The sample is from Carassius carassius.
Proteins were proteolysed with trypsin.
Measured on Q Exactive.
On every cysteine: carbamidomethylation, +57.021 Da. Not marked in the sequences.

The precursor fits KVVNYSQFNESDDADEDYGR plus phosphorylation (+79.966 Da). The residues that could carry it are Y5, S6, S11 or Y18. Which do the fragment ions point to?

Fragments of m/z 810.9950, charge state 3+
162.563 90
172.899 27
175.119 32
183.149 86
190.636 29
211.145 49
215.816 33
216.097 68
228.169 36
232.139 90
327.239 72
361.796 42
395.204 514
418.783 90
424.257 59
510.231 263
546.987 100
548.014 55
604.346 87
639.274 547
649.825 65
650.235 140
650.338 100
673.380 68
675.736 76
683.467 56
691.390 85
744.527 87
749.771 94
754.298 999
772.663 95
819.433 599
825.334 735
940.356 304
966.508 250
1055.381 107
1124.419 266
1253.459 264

With the modification on S11 there is a fit to b(6) at 691.390, b(7) at 819.433 and b(8) at 966.508; with it on S6 there is not. Fits S11, not Y5: b(5) at 604.346, b(7) at 819.433 and b(8) at 966.508. The modification must be on S11, not on Y18, to fit y(5) at 639.274, y(6) at 754.298 and y(7) at 825.334. Answer: S11 (KVVNYSQFNES(+79.97)DDADEDYGR).

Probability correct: 99%
Labelled peaks: y(1) 175.119, b(2)-NH3 211.145, int. SQ 216.097, b(2) 228.169, y(2) 232.139, b(3) 327.239, y(3) 395.204, b(4)-NH3 424.257, y(4) 510.231, b(5) 604.346, y(5) 639.274, b(6)-H2O 673.380, b(6) 691.390, y(6) 754.298, b(7) 819.433, y(7) 825.334, y(8) 940.356, b(8) 966.508, y(9) 1055.381, y(10)-H3PO4 1124.419, y(11)-H3PO4 1253.459